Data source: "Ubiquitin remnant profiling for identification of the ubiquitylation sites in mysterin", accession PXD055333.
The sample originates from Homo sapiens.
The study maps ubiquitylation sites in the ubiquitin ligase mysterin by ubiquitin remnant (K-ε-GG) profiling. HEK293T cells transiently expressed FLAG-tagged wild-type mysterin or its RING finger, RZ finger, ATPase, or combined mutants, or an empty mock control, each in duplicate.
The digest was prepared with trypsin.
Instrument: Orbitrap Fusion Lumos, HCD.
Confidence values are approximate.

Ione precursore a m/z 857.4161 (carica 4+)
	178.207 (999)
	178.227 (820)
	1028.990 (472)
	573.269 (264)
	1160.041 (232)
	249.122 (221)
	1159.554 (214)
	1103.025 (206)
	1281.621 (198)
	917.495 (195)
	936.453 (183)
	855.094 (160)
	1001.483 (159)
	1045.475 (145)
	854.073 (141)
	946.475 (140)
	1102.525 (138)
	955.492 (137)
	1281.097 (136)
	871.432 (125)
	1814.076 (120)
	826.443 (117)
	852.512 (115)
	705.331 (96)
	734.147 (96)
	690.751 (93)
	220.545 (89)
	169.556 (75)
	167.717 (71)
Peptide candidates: {"EFTNVYIK(+114.04)NFGEEVDDESLKELFSQFGK": 0.90}
Source protein: Polyadenylate-binding protein 4 (PABPC4, Q13310); Protein positions: 189-216; Residues whose order the peaks leave open: E1-I7, G11-E13, V14-K20, L22-K28
Identified fragments: [(249.122, "a2"), (573.269, "b5-H2O"), (826.443, "y7"), (854.073, "y21+++"), (871.432, "y15++"), (955.492, "y8"), (1028.990, "y18++"), (1102.525, "y19++"), (1103.025, "y19++ isotope"), (1159.554, "y20++")]